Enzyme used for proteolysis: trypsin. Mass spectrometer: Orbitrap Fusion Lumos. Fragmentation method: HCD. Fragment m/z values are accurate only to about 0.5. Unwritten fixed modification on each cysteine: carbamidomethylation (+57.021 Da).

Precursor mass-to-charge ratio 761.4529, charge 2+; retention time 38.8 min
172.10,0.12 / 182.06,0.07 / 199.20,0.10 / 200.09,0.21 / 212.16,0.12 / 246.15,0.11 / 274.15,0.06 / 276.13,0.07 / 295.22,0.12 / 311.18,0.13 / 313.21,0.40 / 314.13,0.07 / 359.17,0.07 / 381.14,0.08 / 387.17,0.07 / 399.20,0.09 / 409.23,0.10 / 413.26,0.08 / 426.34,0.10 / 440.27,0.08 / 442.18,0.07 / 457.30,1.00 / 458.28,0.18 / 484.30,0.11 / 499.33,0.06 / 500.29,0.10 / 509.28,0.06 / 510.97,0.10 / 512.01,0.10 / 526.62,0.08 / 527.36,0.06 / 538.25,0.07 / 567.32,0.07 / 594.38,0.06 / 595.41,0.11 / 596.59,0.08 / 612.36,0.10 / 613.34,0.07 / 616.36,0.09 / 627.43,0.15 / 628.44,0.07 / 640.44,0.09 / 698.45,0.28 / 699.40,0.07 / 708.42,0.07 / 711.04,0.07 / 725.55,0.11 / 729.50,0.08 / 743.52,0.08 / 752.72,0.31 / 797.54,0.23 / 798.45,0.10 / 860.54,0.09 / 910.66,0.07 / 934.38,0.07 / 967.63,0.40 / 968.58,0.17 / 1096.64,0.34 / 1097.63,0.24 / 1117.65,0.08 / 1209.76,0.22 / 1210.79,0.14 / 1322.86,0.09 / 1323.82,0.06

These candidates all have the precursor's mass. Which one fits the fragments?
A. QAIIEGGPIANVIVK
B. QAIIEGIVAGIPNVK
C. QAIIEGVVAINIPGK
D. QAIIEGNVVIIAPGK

The answer is B.

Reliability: 0.99
Fragment matches: 246.15 -> y2 +VK, 457.30 -> y4 +PN, 627.43 -> y6 +GI, 698.45 -> y7 +A, 797.54 -> y8 +V, 399.20 -> y8++, 910.66 -> y9 +I, 967.63 -> y10 +G, 484.30 -> y10++, 1096.64 -> y11 +E, 1209.76 -> y12 +I, 1322.86 -> y13 +I, 200.09 -> b2 +QA, 313.21 -> b3 +I, 426.34 -> b4 +I, 612.36 -> b6 +EG, 725.55 -> b7 +I, 440.27 -> y4-NH3, 182.06 -> b2-H2O, 295.22 -> b3-H2O, 409.23 -> b4-NH3, 538.25 -> b5-NH3, 594.38 -> b6-H2O, 595.41 -> b6-NH3, 708.42 -> b7-NH3, 172.10 -> a2, 527.36 -> a5, 752.72 -> parent-H2O++, 458.28 -> y4 iso1, 628.44 -> y6 iso1, 699.40 -> y7 iso1, 798.45 -> y8 iso1, 968.58 -> y10 iso1, 1097.63 -> y11 iso1, 1210.79 -> y12 iso1, 1323.82 -> y13 iso1